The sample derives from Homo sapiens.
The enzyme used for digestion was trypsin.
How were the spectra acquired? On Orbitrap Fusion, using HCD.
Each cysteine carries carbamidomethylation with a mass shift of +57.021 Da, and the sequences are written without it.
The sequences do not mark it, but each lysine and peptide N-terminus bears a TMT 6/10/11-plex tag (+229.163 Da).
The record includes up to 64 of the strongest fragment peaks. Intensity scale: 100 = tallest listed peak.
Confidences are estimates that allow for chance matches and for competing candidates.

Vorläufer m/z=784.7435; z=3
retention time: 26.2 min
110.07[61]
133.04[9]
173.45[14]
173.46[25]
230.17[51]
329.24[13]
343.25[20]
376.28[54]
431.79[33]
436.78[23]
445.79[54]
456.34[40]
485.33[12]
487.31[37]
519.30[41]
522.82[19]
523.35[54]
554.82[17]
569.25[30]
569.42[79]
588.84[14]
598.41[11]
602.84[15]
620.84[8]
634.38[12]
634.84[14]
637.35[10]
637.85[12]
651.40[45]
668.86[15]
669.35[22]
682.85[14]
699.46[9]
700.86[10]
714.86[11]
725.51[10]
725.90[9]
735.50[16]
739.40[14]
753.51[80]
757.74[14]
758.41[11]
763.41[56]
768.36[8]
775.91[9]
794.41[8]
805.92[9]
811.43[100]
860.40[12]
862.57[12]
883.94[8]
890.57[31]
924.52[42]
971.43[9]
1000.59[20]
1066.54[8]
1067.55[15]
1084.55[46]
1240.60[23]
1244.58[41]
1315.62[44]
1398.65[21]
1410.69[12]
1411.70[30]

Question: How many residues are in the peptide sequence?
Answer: Peptide length = 15 residues.

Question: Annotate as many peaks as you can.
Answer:
y1: 376.28
y2: 523.35
y3: 651.40
y4: 811.43
y5: 924.52
y6: 1084.55
y7: 1244.58
y8: 1315.62
b1: 343.25
b2: 456.34
b3: 569.42
b5: 753.51
b6: 890.57
b6^2+: 445.79
b7^2+: 519.30
b8^2+: 554.82
b9^2+: 634.84
b10^2+: 714.86
y3-NH3: 634.38
y4-NH3: 794.41
y9-CH4SO: 1398.65
b5-H2O: 735.50
b6-H2O^2+: 436.78
b10-H2O: 1410.69
a5: 725.51
a6: 862.57
precursor-CH4SO^3+: 763.41
imm(H): 110.07
imm(C(cam)): 133.04
intact tag: 230.17

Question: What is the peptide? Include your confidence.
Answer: LILPSHM(ox)ACCLCQFK (prob. 99%)